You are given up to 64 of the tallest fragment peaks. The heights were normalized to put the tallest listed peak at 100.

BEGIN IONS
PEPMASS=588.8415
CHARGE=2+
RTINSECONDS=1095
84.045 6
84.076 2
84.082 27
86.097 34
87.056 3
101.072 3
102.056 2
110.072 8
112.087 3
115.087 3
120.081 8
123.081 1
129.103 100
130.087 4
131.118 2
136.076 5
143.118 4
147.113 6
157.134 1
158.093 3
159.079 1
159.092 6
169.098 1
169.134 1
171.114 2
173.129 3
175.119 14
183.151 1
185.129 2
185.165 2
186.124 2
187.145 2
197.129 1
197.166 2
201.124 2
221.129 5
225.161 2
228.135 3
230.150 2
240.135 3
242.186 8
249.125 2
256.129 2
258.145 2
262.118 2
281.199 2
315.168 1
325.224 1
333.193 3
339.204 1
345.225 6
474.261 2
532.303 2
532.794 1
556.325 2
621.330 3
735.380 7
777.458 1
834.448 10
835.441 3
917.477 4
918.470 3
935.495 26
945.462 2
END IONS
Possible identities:
- IKTVNFEGLR [0.99]
Modifications: none; Molecular formula: C53H89N15O15; Error: +1.9 ppm; Bond coverage: 7 of 9; Taxon: Nitrospira moscoviensis
Fragment ions:
86.097 → imm(L/I)
84.082 → imm(K-NH3)
935.495 → y_8
175.119 → y_1
834.448 → y_7
242.186 → b_2
120.081 → imm(F)
735.380 → y_6
345.225 → y_3
84.045 → imm(E-H2O)
917.477 → y_8-H2O
158.093 → y_1-NH3
112.087 → imm(R-NH3)
621.330 → y_5
918.470 → y_8-NH3
87.056 → imm(N)
102.056 → imm(E)
532.303 → y_9++
225.161 → b_2-NH3
315.168 → TVN internal
325.224 → b_3-H2O

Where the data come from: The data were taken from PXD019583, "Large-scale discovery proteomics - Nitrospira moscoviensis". Derived from Nitrospira moscoviensis. Peptides were generated by digestion with trypsin. The data come from Q Exactive.